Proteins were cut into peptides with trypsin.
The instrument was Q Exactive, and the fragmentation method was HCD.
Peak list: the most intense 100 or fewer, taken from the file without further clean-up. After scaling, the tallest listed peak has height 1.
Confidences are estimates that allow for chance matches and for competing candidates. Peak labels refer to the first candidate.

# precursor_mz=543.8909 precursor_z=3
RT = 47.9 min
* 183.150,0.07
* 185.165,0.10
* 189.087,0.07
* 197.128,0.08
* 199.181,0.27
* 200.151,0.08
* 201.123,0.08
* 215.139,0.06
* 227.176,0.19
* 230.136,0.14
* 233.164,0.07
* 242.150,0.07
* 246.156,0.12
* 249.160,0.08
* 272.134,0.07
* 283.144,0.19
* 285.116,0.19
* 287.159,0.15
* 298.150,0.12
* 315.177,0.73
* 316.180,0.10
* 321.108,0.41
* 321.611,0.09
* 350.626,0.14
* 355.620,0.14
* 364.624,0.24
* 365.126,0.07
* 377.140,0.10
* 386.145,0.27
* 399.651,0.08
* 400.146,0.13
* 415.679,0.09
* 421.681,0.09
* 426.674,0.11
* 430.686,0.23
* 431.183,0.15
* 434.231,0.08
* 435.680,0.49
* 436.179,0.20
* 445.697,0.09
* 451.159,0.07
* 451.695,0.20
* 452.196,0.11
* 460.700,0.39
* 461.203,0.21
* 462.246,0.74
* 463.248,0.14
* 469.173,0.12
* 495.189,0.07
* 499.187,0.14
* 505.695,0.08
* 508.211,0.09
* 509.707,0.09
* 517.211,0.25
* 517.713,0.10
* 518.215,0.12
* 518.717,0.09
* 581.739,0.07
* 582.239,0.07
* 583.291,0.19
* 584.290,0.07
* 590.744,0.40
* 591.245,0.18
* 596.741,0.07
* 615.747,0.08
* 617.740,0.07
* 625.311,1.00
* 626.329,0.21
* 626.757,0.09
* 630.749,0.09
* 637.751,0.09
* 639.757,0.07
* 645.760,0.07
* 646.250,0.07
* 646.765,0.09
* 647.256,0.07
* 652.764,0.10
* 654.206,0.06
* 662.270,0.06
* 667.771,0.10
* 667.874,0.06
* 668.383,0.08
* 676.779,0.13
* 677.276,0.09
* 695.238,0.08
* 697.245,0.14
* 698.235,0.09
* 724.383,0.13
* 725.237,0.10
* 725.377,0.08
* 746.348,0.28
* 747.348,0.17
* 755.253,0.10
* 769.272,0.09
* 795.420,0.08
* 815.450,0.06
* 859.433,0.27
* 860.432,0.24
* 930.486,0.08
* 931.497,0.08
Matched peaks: none made
Leading candidate: no confident match